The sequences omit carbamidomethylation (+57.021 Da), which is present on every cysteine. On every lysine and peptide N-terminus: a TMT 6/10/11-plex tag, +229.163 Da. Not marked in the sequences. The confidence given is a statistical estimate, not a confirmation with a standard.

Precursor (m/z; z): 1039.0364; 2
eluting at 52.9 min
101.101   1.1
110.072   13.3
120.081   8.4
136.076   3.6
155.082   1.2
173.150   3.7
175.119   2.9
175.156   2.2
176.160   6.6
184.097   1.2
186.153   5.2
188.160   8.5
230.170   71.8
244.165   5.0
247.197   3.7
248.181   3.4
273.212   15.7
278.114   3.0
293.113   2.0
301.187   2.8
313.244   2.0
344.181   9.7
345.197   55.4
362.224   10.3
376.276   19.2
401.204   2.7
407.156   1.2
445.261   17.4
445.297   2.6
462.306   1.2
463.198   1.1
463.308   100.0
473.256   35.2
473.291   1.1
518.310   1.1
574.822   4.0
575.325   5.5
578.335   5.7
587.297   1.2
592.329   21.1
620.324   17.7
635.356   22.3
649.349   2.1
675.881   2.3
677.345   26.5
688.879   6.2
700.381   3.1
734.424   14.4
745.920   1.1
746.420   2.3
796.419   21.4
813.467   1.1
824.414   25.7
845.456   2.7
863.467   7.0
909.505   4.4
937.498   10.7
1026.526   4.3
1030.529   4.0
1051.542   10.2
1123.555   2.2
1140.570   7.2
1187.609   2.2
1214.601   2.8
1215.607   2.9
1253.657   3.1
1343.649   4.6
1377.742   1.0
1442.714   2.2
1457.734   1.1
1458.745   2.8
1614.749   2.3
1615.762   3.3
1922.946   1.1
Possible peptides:
1) DQFGFINYEVGDSK (high)
Monoisotopic mass: 2076.0570 Da; Backbone bonds with an ion: 13 of 13; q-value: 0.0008; Protein match: Cold shock domain-containing protein E1 (Csde1, Q91W50); Organism: Mus musculus; Observed mass: 2076.058 Da; Residues the ladder does not order: none
Matched peaks:
- imm F, 120.081
- imm Y, 136.076
- intact tag, 230.170
- internal-NY, 278.114
- internal-YE, 293.113
- b1, 345.197
- y1, 376.276
- internal-NYE, 407.156
- a2, 445.261
- y2-H2O, 445.297
- y2, 463.308
- b2, 473.256
- y3, 578.335
- a3, 592.329
- b3, 620.324
- y4, 635.356
- a4, 649.349
- b4, 677.345
- y5, 734.424
- a5, 796.419
- b5, 824.414
- y6-H2O, 845.456
- y6, 863.467
- a6, 909.505
- b6, 937.498
- y7, 1026.526
- p-NH3²⁺, 1030.529
- b7, 1051.542
- y8-NH3, 1123.555
- y8, 1140.570
- b8, 1214.601
- b8 iso1, 1215.607
- y9, 1253.657
- b9, 1343.649
- b10, 1442.714
- y11, 1457.734
- b12, 1614.749
- b12 iso1, 1615.762

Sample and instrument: The sample was obtained from Mus musculus. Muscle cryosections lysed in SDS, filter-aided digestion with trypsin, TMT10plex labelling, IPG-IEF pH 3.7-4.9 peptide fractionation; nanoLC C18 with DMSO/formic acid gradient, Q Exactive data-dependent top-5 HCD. Experimental condition: strain: C57BL/6 background; material: tibialis anterior muscle; health: mixed: healthy and Duchenne muscular dystrophy models; time: 80 weeks of age; multiplexed genotypes: wild type, mdx, mdx52 (3 mice each); fraction: IEF fraction 15. The proteins underwent trypsin digestion. MS instrument: Q Exactive | fragmentation: HCD.